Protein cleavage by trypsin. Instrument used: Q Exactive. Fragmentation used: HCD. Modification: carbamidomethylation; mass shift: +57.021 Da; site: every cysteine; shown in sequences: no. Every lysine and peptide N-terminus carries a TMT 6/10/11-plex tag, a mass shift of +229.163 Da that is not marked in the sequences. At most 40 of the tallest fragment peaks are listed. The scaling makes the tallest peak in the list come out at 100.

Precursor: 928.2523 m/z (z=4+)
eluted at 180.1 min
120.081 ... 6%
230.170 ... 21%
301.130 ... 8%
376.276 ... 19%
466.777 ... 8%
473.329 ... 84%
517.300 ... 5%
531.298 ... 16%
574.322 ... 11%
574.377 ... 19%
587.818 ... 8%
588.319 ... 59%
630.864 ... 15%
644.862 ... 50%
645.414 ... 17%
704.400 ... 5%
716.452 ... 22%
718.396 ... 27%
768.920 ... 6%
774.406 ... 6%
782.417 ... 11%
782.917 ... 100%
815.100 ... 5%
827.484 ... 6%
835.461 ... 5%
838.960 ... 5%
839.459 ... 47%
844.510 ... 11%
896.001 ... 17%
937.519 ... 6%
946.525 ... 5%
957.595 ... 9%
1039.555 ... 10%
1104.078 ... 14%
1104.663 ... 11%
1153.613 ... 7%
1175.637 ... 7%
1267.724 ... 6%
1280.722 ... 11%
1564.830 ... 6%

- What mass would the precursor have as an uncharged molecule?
  3708.980 Da, the result of (m/z minus 1.00728) times 4.

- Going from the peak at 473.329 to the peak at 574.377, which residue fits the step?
  The separation is 101.048, consistent with threonine (T) at residue mass 101.048.

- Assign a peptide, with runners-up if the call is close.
  KSEEENLFEIITADEVHYFLQAATPK
Match probability: 99%

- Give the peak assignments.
  376.276	y1+
473.329	y2+
574.377	y3+
645.414	y4+
716.452	y5+
844.510	y6+
957.595	y7+
1104.663	y8+
1267.724	y9+
466.777	b4++
531.298	b5++
1175.637	b6+
588.319	b6++
644.862	b7++
718.396	b8++
1564.830	b9+
782.917	b9++
839.459	b10++
896.001	b11++
946.525	b12++
1039.555	b14++
1104.078	b15++
1153.613	b16++
815.100	b17+++
827.484	y6-NH3+
774.406	b9-NH3++
937.519	b12-H2O++
301.130	internal HY
120.081	imm F
230.170	intact tag

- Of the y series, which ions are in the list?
  y1, y2, y3, y4, y5, y6, y7, y8 and y9.

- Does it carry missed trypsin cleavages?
  1 found, after K1.

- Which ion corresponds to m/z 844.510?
  At m/z 844.510 the ion is y6+, which denotes the last 6 residues (QAATPK), charge 1+.

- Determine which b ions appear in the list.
  b4, b5, b6, b7, b8, b9, b10, b11, b12, b14, b15, b16 and b17.